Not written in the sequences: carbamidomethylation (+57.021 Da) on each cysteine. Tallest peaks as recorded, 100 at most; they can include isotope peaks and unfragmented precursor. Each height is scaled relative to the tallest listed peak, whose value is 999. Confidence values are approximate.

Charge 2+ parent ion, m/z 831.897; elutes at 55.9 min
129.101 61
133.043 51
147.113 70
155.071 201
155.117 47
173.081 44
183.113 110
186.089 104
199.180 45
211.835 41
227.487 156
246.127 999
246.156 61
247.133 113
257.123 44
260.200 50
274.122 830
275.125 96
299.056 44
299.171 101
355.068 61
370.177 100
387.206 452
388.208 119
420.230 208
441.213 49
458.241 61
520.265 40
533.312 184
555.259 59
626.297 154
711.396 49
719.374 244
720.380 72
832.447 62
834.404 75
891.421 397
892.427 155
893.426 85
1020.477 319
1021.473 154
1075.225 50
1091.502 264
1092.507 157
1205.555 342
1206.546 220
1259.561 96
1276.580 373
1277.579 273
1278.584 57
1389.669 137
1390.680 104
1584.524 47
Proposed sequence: CLLANAEGDGELCIK - confident, 99%
Molecular formula: C68H115N19O25S2 | Calculated mass: 1661.7753 Da | Precursor neutral mass: 1661.779 Da | Order not fixed by the main ion series: C1-L2, G10-E11
Assigned peaks: y1-H2O at 129.101, a1 at 133.043, y1 at 147.113, AN internal at 186.089, a2 at 246.127, a2 13C at 247.133, ANA internal at 257.123, y2 at 260.200, b2 at 274.122, b2 13C at 275.125, LAN internal at 299.171, b3 at 387.206, b3 13C at 388.208, y3 at 420.230, b4 at 458.241, y4 at 533.312, b5-NH3 at 555.259, b6-NH3 at 626.297, y6 at 719.374, y6 13C at 720.380, y7 at 834.404, y8 at 891.421, y8 13C at 892.427, y8 13C2 at 893.426, y9 at 1020.477, y9 13C at 1021.473, y10 at 1091.502, y10 13C at 1092.507, y11 at 1205.555, y12-NH3 at 1259.561, y12 at 1276.580, y12 13C at 1277.579, y12 13C2 at 1278.584, y13 at 1389.669, y13 13C at 1390.680

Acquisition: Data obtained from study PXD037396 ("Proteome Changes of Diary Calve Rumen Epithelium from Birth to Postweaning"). Species: Bos taurus. Sample conditions: strain: Holstein; material: rumen epithelium. Peptides were generated by digestion with trypsin. Instrument: Q Exactive HF (fragmentation by HCD).